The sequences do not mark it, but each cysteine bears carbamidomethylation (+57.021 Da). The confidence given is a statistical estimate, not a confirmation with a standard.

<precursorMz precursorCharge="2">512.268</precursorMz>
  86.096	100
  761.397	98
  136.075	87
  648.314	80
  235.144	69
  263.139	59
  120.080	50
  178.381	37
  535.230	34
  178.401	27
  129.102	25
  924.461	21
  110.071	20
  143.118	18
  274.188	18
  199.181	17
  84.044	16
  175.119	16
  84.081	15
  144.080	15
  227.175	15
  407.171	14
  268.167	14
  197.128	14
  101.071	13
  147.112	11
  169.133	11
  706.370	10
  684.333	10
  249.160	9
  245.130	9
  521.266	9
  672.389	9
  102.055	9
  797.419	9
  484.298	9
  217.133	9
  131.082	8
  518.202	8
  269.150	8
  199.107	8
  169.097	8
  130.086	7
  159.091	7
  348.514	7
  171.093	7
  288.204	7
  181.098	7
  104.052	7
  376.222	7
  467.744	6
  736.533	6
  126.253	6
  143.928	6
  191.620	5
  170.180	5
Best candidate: no peptide assigned
Neutral mass: 1022.521 Da

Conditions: This one is from Homo sapiens. Sample conditions: material: facial skin (microdermabrasion sample). Proteolytic enzyme: trypsin. How were the spectra acquired? On Orbitrap Fusion Lumos, using HCD.